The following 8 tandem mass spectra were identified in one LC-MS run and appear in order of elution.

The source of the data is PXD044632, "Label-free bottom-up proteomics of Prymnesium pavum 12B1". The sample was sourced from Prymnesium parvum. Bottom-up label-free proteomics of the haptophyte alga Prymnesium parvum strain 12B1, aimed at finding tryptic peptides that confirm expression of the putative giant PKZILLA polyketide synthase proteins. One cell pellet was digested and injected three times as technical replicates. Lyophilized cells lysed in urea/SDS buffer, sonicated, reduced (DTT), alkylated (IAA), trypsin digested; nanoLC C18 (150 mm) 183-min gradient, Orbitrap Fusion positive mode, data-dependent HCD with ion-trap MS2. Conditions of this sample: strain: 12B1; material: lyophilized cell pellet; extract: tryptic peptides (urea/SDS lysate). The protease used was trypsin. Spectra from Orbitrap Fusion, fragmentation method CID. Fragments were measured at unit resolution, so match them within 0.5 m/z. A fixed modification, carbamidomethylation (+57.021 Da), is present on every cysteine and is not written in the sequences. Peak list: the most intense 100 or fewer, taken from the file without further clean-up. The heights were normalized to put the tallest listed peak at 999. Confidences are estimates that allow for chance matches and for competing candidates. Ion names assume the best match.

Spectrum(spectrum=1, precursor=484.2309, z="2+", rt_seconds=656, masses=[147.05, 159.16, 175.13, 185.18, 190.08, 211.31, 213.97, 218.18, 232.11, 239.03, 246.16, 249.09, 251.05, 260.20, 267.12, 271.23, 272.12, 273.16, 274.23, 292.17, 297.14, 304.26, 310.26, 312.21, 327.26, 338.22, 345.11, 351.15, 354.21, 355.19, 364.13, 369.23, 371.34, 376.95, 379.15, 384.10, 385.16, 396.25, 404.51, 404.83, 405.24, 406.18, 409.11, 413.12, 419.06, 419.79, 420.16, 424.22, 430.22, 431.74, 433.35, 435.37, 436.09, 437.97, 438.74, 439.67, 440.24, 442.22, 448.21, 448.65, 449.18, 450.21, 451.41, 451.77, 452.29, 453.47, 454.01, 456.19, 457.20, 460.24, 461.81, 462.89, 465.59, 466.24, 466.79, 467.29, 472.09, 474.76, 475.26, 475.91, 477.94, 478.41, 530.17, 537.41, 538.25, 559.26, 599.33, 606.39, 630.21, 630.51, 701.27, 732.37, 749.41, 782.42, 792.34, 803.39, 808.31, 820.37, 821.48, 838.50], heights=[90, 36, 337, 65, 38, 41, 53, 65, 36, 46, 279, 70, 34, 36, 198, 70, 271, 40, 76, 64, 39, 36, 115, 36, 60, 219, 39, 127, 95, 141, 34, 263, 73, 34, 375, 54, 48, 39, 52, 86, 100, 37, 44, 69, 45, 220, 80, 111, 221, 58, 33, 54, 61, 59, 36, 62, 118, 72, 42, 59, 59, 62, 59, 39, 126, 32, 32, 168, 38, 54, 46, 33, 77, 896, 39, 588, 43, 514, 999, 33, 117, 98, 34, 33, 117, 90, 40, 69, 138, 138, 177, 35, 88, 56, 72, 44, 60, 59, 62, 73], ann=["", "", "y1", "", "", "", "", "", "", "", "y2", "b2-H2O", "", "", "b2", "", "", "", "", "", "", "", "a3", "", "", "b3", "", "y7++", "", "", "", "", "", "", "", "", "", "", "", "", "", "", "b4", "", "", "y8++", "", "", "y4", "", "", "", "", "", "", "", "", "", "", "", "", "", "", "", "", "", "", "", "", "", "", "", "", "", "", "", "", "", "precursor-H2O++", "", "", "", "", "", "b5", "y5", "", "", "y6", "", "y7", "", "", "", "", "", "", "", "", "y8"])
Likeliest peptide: [Acetyl]-SHAAEPSAR 99%
Precursor mass error: -4.8 ppm; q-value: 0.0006

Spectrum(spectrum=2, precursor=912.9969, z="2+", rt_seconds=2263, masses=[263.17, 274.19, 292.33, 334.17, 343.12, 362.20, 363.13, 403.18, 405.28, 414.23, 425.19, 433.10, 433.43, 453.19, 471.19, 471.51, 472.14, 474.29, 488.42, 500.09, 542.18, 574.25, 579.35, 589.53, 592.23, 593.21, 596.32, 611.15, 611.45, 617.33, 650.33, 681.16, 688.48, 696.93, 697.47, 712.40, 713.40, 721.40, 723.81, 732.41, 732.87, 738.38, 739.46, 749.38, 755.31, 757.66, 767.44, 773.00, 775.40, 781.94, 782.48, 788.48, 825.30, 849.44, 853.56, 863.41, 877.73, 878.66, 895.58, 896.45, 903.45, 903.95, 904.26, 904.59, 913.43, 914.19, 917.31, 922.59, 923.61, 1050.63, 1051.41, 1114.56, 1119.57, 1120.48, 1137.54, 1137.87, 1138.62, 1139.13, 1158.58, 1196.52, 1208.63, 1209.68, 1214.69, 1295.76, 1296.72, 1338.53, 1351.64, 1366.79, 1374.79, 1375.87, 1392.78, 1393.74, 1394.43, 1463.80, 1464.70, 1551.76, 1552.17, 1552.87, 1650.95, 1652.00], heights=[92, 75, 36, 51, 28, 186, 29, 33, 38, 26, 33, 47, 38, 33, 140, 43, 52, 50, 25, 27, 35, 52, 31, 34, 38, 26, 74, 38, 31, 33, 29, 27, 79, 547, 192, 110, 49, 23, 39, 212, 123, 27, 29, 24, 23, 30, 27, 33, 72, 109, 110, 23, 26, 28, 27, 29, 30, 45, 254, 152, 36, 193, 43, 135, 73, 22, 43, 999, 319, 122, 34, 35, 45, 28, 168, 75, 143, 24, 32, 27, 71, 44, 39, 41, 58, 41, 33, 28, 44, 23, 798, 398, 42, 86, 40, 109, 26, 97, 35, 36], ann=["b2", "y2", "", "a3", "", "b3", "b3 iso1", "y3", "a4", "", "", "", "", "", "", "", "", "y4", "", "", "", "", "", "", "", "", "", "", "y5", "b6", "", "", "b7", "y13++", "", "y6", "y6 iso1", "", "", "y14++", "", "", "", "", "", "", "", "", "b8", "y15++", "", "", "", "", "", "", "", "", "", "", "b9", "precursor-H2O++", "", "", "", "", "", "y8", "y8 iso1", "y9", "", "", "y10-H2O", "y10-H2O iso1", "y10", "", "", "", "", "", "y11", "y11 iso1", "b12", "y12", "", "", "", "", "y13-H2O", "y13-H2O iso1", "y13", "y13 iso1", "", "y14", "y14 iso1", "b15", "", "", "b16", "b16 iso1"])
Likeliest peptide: VYVAPSASKPITHAEVR 99%
Precursor mass error: -5.6 ppm; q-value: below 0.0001

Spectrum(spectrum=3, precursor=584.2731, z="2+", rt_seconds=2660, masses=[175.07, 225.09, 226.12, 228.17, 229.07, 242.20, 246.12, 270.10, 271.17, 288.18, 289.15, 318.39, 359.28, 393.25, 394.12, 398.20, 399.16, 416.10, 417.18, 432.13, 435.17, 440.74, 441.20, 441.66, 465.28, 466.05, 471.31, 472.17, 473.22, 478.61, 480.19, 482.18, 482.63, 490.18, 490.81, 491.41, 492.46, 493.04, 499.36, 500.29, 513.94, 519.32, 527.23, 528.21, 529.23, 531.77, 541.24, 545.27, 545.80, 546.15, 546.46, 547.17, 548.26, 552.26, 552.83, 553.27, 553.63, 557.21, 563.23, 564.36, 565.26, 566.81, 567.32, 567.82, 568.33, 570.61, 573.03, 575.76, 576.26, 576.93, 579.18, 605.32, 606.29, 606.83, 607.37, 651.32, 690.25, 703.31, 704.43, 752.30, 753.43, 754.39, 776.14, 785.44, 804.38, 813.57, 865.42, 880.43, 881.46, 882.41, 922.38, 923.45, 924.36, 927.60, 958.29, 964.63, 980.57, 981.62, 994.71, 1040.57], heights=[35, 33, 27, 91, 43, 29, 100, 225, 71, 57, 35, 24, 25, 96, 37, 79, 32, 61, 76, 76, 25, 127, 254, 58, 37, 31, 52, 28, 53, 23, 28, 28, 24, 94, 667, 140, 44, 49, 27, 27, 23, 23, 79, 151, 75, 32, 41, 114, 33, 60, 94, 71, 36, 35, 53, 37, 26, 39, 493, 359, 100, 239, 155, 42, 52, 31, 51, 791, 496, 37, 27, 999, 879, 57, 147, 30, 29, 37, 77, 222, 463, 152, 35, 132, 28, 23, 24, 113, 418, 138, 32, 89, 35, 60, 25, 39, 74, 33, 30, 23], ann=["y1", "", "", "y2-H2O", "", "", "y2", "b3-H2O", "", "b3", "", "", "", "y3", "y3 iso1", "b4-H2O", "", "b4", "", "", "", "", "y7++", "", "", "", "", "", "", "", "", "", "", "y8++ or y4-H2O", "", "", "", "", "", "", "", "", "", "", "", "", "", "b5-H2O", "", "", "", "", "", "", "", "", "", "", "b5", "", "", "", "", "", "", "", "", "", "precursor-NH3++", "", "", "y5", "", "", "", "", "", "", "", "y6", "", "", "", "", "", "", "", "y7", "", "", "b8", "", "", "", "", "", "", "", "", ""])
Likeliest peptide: STVQM[Oxidation]PDFAR 99%
Precursor mass error: -6.3 ppm; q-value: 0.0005

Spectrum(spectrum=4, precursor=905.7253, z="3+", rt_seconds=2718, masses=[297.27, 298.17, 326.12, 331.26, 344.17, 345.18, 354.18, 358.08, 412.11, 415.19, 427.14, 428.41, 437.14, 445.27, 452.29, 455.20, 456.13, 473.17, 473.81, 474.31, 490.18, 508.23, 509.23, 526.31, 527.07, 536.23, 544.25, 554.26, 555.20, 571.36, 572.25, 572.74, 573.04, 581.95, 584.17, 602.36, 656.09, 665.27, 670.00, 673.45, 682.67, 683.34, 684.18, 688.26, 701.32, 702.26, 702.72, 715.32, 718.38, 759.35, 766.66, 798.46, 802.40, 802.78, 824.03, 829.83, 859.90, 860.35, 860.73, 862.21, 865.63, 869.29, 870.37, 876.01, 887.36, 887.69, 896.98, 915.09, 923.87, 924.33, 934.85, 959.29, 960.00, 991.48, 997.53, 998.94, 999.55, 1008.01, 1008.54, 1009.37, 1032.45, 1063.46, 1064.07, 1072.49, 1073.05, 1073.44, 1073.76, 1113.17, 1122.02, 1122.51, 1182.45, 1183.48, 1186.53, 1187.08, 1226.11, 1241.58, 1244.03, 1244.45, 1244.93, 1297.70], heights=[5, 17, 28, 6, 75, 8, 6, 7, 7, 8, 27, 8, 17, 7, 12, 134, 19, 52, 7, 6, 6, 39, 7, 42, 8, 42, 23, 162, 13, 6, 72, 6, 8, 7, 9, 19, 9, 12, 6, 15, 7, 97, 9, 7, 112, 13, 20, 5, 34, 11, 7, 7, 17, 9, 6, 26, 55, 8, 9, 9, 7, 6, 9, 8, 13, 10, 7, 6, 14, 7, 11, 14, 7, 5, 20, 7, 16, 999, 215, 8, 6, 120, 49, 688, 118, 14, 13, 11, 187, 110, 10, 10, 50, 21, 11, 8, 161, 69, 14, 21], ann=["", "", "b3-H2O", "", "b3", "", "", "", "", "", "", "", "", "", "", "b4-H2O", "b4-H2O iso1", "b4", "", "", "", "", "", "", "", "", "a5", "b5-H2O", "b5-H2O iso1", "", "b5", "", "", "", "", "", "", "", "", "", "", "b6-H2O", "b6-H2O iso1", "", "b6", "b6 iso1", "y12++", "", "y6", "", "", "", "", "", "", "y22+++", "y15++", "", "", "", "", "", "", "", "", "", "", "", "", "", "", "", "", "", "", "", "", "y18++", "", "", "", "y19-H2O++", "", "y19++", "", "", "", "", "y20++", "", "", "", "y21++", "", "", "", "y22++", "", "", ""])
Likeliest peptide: EVDEVEPAQDAQNEEEGKPESEKE 99%
Precursor mass error: -5.1 ppm; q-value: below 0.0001

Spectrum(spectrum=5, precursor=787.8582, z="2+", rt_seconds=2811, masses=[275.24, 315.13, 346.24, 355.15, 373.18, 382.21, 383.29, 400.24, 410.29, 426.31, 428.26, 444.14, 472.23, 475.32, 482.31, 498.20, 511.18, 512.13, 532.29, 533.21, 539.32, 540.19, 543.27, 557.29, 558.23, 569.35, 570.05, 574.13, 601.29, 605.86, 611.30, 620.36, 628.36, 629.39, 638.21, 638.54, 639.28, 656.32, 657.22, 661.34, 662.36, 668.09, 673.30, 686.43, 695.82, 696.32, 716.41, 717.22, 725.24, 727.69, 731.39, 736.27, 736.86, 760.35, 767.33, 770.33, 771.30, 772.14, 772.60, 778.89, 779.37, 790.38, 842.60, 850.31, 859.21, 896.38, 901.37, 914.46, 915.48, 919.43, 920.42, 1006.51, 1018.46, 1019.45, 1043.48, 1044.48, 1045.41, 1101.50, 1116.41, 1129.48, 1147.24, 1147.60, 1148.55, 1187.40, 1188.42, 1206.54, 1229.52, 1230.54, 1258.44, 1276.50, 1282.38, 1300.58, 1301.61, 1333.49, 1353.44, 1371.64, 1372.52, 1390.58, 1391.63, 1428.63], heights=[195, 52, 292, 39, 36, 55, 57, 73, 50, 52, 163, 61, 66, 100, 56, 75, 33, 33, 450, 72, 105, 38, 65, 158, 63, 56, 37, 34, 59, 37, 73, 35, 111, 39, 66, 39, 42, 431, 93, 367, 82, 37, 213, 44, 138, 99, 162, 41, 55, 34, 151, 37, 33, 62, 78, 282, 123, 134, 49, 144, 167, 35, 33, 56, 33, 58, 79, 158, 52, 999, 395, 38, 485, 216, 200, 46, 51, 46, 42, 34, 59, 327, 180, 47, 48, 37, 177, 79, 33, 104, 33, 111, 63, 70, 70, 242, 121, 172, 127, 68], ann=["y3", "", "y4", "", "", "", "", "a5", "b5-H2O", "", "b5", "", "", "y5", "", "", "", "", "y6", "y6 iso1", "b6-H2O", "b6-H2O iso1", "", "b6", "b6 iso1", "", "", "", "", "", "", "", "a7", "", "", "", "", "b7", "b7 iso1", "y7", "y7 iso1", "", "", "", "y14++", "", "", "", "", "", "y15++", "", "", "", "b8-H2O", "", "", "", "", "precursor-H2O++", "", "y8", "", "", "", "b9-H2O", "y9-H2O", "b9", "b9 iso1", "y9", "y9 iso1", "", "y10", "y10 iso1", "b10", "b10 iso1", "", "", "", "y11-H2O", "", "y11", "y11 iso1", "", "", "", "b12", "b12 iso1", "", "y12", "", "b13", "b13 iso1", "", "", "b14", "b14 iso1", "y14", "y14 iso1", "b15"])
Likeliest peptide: LAGGEEVEEEGEAAGK 99%
Precursor mass error: -5.7 ppm; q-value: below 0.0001

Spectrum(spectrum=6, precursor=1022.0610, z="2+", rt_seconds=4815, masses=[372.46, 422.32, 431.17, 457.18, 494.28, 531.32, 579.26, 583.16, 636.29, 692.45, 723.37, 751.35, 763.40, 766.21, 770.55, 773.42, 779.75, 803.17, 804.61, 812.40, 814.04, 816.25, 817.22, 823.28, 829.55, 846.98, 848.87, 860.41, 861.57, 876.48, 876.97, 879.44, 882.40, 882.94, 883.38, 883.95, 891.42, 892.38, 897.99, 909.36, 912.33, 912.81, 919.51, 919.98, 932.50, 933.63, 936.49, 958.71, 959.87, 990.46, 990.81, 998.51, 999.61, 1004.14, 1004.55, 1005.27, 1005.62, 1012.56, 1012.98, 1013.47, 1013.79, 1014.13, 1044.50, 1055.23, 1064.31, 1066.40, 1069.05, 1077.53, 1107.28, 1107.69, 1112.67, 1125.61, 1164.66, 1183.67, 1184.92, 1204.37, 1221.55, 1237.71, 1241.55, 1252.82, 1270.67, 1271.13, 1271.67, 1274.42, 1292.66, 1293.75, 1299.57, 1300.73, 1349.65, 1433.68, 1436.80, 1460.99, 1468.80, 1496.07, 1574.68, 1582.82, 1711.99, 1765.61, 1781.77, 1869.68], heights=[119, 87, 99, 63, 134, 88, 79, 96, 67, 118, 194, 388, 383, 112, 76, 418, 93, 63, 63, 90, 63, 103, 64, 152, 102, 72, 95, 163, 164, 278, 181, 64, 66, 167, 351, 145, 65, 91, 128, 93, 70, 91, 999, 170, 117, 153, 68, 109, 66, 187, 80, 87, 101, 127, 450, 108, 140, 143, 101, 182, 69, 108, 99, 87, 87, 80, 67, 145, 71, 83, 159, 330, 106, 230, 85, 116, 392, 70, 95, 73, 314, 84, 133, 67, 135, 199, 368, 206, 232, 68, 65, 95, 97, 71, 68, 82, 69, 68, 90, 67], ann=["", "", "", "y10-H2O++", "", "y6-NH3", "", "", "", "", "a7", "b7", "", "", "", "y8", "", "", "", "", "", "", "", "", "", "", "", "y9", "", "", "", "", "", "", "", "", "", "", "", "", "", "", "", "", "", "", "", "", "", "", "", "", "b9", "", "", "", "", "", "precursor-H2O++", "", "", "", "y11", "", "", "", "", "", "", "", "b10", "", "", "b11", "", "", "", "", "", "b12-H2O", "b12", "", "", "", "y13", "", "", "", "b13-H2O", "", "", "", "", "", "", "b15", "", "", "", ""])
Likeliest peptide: RPLVVADTFLASPQSGAVSK 90%
Precursor mass error: -4.2 ppm; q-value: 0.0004

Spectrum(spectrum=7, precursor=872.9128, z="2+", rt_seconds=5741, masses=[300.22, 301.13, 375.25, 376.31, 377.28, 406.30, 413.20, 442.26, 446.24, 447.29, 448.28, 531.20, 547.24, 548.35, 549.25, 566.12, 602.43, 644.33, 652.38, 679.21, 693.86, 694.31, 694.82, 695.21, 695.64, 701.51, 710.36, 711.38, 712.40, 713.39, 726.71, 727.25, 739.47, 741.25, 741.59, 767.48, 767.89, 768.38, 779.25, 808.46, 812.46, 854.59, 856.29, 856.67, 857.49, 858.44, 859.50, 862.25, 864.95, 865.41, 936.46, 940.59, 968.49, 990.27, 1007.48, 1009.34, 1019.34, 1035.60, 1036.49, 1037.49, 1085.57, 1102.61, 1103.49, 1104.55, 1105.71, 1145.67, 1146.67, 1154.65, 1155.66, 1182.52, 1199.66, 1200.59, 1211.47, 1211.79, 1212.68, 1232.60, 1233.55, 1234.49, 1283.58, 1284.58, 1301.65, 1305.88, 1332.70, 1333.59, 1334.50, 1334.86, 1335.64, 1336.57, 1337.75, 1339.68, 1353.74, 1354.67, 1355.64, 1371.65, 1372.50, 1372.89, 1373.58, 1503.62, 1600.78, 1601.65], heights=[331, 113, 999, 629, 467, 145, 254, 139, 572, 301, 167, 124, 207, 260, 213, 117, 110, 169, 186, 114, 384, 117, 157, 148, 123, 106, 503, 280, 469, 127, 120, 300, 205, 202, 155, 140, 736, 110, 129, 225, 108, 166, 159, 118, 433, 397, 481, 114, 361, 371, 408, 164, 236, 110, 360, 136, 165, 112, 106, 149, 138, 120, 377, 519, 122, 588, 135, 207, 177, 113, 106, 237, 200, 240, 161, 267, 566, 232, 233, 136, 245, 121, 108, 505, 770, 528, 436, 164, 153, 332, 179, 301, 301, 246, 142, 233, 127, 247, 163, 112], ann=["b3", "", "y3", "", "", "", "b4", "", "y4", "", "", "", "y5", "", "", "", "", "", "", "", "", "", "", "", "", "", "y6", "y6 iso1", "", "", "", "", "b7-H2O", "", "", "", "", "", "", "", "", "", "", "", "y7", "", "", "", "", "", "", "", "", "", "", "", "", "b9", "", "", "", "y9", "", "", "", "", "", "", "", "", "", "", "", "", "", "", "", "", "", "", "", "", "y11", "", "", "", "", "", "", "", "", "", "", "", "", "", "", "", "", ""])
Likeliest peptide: IGEITENMFYTAPMK 90%
Precursor mass error: -5.8 ppm; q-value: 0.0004

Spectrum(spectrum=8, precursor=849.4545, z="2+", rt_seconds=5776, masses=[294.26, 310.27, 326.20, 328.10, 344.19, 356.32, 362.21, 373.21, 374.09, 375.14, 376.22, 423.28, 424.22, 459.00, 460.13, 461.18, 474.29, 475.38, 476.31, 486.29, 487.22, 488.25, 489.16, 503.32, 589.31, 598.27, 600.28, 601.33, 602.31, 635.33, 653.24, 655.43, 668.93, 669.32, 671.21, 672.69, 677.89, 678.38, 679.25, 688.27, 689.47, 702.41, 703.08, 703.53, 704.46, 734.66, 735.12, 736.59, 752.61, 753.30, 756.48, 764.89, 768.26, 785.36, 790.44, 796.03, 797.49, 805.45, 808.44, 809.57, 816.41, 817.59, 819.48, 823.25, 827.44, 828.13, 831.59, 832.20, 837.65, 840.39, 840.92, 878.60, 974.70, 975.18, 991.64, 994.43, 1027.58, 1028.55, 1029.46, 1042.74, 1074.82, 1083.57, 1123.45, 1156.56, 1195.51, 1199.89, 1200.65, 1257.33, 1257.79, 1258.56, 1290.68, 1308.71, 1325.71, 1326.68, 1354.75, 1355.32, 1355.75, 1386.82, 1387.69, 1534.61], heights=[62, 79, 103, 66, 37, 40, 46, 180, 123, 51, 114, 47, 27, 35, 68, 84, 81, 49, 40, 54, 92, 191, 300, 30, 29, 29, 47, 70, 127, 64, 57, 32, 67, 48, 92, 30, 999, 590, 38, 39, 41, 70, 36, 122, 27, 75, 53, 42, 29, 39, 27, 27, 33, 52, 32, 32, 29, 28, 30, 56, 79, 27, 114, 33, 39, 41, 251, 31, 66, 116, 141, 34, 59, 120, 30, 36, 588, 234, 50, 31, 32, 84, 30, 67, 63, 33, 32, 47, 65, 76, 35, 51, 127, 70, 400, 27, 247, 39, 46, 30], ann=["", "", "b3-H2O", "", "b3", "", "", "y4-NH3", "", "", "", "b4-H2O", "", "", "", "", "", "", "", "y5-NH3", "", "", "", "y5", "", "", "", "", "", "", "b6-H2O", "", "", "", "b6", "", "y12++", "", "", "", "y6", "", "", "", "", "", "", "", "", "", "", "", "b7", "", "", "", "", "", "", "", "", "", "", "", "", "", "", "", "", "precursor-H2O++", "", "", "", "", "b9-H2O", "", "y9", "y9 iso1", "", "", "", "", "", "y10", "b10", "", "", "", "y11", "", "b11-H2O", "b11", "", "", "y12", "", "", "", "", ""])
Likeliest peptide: ETIPTEPQIWITAAK 99%
Precursor mass error: -5.4 ppm; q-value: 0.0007